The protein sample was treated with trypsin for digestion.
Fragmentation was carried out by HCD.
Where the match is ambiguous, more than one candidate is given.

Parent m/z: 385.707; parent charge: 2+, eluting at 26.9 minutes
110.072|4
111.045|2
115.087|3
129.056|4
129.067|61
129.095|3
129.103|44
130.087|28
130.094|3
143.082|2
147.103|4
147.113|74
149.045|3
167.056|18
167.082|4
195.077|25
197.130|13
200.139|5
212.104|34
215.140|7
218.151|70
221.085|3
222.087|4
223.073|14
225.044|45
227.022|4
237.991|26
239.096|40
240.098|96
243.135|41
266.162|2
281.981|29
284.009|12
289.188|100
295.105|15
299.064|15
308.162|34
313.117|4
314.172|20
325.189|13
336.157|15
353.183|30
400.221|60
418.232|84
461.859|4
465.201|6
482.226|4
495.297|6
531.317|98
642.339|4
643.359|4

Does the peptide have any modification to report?
Yep: cyclisation to pyroglutamate on the N-terminus.

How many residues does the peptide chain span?
The peptide has 7 residues.

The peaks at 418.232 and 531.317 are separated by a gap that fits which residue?
Observed 113.085, residue mass 113.084, matched to leucine or isoleucine (L/I).

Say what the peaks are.
- y1, 147.113
- y2, 218.151
- y3, 289.188
- y4, 418.232
- y5, 531.317
- y5^2, 266.162
- b2, 240.098
- b3, 353.183
- b4, 482.226
- y1-18, 129.103
- y1-17, 130.087
- y2-18, 200.139
- y4-18, 400.221
- b2-18, 222.087
- b2-17, 223.073
- b3-17, 336.157
- b4-17, 465.201
- a2, 212.104
- a3, 325.189
- AA-28 internal, 115.087
- AA internal, 143.082
- LE-28 internal, 215.140
- LE internal, 243.135
- LEA internal, 314.172

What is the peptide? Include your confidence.
* [Gln->pyro-Glu]-QQLEAAK, 0.99

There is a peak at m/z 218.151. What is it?
m/z 218.151 is labelled y2, which refers to the last 2 residues (AK), charge 1+.

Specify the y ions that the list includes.
y1, y2, y3, y4 and y5.

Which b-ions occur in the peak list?
b2, b3 and b4.

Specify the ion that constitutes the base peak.
m/z 289.188 is identified as y3, representing the last 3 residues (AAK), charge 1+.